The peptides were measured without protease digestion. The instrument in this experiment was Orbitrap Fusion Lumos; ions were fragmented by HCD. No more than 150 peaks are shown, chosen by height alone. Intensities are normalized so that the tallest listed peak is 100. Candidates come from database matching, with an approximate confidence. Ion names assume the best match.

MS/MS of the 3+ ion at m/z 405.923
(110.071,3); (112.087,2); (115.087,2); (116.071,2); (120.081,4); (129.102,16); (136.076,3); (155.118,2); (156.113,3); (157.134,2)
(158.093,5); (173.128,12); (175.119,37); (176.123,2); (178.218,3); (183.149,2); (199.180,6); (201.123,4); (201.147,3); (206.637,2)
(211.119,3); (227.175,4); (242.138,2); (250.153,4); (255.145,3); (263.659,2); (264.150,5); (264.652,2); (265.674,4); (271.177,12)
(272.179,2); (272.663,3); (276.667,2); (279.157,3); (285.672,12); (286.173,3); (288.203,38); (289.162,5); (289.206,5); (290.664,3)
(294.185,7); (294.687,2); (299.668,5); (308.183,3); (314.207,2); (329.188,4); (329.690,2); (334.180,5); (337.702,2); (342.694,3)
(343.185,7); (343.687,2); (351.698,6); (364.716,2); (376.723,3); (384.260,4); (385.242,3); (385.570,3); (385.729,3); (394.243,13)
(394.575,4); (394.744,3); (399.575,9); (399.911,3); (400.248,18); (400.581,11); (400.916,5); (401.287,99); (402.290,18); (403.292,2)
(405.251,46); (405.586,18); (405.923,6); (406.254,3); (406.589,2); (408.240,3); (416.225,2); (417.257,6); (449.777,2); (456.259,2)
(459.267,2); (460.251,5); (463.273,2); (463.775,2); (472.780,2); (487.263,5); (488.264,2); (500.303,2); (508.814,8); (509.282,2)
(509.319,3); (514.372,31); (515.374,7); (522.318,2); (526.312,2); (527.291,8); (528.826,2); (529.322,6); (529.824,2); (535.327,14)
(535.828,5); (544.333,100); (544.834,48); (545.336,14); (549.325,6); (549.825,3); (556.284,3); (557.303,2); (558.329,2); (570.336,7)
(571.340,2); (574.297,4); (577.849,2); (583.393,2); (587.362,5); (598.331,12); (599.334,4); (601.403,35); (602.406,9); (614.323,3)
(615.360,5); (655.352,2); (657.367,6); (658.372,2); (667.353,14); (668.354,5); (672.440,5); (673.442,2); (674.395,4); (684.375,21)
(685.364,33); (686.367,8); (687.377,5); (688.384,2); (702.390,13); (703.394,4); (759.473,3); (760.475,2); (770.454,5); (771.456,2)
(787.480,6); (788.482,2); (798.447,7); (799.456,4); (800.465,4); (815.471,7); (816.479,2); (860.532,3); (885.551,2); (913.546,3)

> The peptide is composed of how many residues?
11 residues long.

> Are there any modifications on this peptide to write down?
No.

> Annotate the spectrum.
175.119 y1+; 288.203 y2+; 401.287 y3+; 201.147 y3++; 514.372 y4+; 601.403 y5+; 672.440 y6+; 759.473 y7+; 508.814 y9++; 544.333 y10++; 272.663 b5++; 615.360 b6+; 308.183 b6++; 702.390 b7+; 351.698 b7++; 815.471 b8+; 408.240 b8++; 158.093 y1-NH3+; 271.177 y2-NH3+; 384.260 y3-NH3+; 583.393 y5-H2O+; 500.303 y9-NH3++; 535.327 y10-H2O++; 526.312 b5-H2O+; 527.291 b5-NH3+; 263.659 b5-H2O++; 264.150 b5-NH3++; 598.331 b6-NH3+; 299.668 b6-NH3++; 684.375 b7-H2O+; 685.364 b7-NH3+; 342.694 b7-H2O++; 343.185 b7-NH3++; 798.447 b8-NH3+; 587.362 a6+; 674.395 a7+; 787.480 a8+; 400.248 parent-NH3+++; 405.923 parent+++; 173.128 SI-CO internal; 199.180 II-CO internal; 201.123 SI internal; 227.175 II internal; 314.207 SII internal; 385.242 ASII internal; 416.225 ARTS internal; 112.087 immonium R-NH3; 176.123 y1+ isotope; 264.652 b5-NH3++ isotope; 272.179 y2-NH3+ isotope; 289.206 y2+ isotope; 343.687 b7-NH3++ isotope; 400.581 parent-NH3+++ isotope; 400.916 parent-NH3+++ 2nd isotope; 402.290 y3+ isotope; 403.292 y3+ 2nd isotope; 406.254 parent+++ isotope; 406.589 parent+++ 2nd isotope; 509.319 y9++ isotope; 515.374 y4+ isotope; 535.828 y10-H2O++ isotope; 544.834 y10++ isotope; 545.336 y10++ 2nd isotope; 599.334 b6-NH3+ isotope; 602.406 y5+ isotope; 673.442 y6+ isotope; 686.367 b7-NH3+ isotope; 703.394 b7+ isotope; 760.475 y7+ isotope; 788.482 a8+ isotope; 799.456 b8-NH3+ isotope; 816.479 b8+ isotope

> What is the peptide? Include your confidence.
KARTSASIILR 99%

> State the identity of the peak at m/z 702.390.
You are looking at b7+ at m/z 702.390, which corresponds to the first 7 residues (KARTSAS), charge 1+.